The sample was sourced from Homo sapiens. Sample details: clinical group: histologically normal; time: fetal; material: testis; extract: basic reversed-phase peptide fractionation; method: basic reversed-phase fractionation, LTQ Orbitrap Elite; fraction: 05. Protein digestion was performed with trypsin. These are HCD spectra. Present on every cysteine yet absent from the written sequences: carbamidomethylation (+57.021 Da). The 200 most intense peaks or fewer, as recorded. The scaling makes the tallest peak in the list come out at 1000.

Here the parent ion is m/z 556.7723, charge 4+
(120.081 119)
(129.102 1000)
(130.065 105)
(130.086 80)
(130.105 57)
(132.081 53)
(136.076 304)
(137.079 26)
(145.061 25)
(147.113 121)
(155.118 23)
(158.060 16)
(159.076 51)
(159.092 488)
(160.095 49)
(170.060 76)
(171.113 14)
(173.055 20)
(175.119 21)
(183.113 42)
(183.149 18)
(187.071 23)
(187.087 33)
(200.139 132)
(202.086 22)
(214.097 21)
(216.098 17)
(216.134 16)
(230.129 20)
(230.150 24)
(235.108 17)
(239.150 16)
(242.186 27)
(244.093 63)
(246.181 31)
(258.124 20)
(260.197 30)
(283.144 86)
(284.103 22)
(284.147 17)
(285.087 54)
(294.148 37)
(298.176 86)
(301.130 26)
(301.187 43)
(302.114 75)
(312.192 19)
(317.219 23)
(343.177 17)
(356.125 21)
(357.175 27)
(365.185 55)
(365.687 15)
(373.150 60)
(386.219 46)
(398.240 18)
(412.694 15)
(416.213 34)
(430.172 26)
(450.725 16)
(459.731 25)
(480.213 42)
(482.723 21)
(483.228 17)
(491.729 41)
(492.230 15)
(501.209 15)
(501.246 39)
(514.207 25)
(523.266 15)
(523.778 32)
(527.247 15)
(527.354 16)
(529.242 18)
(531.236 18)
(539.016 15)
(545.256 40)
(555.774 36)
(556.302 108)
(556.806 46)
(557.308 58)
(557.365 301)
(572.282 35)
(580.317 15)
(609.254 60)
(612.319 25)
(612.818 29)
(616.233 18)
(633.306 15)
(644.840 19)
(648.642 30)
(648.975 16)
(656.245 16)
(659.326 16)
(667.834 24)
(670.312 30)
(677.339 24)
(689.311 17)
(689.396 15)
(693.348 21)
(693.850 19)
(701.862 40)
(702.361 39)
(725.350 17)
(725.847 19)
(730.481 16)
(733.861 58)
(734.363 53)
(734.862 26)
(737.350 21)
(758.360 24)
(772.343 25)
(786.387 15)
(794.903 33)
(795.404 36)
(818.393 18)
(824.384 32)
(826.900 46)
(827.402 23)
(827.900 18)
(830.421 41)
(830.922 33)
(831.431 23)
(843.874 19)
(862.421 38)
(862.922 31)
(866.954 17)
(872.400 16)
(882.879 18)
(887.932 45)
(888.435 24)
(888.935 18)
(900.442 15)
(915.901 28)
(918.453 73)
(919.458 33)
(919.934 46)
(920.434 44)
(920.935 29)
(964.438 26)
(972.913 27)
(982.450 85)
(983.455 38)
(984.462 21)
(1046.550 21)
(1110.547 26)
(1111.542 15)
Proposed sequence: AKWDAWNELKGTSKEDAM(ox)K
How sure: very high
Formula: C97H150N26O32S
Monoisotopic mass: 2223.0630 Da
Precursor error: -1.3 ppm
Share of listed intensity explained: 59%
Bond coverage: 17 of 18
From protein: Acyl-CoA-binding protein (DBI, P07108)
Location: 54-72
Neutral mass: 2223.060 Da
Residues the ladder does not order: G11-T12
Fragment ions: 147.113 y1 +K, 294.148 y2 +M(ox), 365.185 y3 +A, 480.213 y4 +D, 609.254 y5 +E, 737.350 y6 +K, 824.384 y7 +S, 412.694 y7++, 982.450 y9 +GT, 491.729 y9++, 1110.547 y10 +K, 612.319 y11++ +L, 733.861 y13++ +NE, 826.900 y14++ +W, 862.421 y15++ +A, 919.934 y16++ +D, 539.016 y18++++ +KW, 200.139 b2 +AK, 386.219 b3 +W, 501.246 b4 +D, 572.282 b5 +A, 758.360 b6 +W, 872.400 b7 +N, 129.102 y1-H2O, 130.086 y1-NH3, 230.150 y2-CH4SO, 301.187 y3-CH4SO, 416.213 y4-CH4SO, 545.256 y5-CH4SO, 918.453 y9-CH4SO, 964.438 y9-H2O, 459.731 y9-CH4SO++, 482.723 y9-H2O++, 1046.550 y10-CH4SO, 580.317 y11-CH4SO++, 667.834 y12-H2O++, 701.862 y13-CH4SO++, 725.350 y13-NH3++, 794.903 y14-CH4SO++, 818.393 y14-NH3++, 830.421 y15-CH4SO++, 887.932 y16-CH4SO++, 183.113 b2-NH3, 357.175 internal NEL, 373.150 internal WDA, 430.172 internal WNE, 501.209 internal AWNE, 159.092 imm. W, 130.105 y1-H2O iso1, 160.095 imm. W iso1, 483.228 y9-H2O++ iso1, 492.230 y9++ iso1, 612.818 y11++ iso1, 702.361 y13-CH4SO++ iso1, 725.847 y13-NH3++ iso1, 734.363 y13++ iso1, 734.862 y13++ iso2, 795.404 y14-CH4SO++ iso1, 827.402 y14++ iso1, 827.900 y14++ iso2, 830.922 y15-CH4SO++ iso1, 831.431 y15-CH4SO++ iso2, 862.922 y15++ iso1, 888.435 y16-CH4SO++ iso1, 888.935 y16-CH4SO++ iso2, 919.458 y9-CH4SO iso1, 920.434 y16++ iso1, 920.935 y16++ iso2, 983.455 y9 iso1, 984.462 y9 iso2, 1111.542 y10 iso1